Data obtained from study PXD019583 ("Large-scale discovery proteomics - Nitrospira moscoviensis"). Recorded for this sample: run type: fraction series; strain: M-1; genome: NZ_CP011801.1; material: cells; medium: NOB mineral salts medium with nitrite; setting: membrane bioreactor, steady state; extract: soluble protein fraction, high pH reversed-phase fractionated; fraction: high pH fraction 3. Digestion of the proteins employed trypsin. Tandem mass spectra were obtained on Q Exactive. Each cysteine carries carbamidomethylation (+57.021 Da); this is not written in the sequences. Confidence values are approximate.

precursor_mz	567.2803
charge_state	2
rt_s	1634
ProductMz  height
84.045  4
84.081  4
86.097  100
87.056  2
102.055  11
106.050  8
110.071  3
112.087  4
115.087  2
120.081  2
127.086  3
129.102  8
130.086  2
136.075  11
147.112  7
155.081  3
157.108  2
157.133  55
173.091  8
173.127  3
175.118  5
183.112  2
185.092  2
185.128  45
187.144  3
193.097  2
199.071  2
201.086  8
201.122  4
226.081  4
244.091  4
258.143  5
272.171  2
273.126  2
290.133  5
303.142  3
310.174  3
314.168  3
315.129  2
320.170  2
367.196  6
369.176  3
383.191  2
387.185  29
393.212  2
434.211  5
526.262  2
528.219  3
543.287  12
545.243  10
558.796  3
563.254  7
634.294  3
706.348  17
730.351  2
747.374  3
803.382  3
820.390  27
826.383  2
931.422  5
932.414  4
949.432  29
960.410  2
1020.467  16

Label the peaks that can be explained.
y1: 106.050
y3: 290.133
y4: 387.185
y5: 543.287
y6: 706.348
y7: 820.390
y8: 949.432
y9: 1020.467
b2: 185.128
b3: 314.168
b6: 747.374
y4-18: 369.176
y5-17: 526.262
y8-18: 931.422
y8-17: 932.414
b6-17: 730.351
a2: 157.133
int AE-28: 173.091
int PS: 185.092
int AE: 201.086
int EN-18: 226.081
int EN: 244.091
int AEN: 315.129
int YR: 320.170
int NYR: 434.211
int ENYR: 563.254
immonium E-18: 84.045
immonium L/I: 86.097
immonium N: 87.056
immonium E: 102.055
immonium R-17: 112.087
immonium Y: 136.075

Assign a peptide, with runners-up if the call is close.
LAENYRPPSS
Conf.: very strong, 99%
Next best: none

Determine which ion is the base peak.
The signal at m/z 86.097 corresponds to immonium L/I, namely the immonium ion of leucine or isoleucine.

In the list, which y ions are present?
y1, y3, y4, y5, y6, y7, y8 and y9.

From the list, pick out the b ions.
b2, b3 and b6.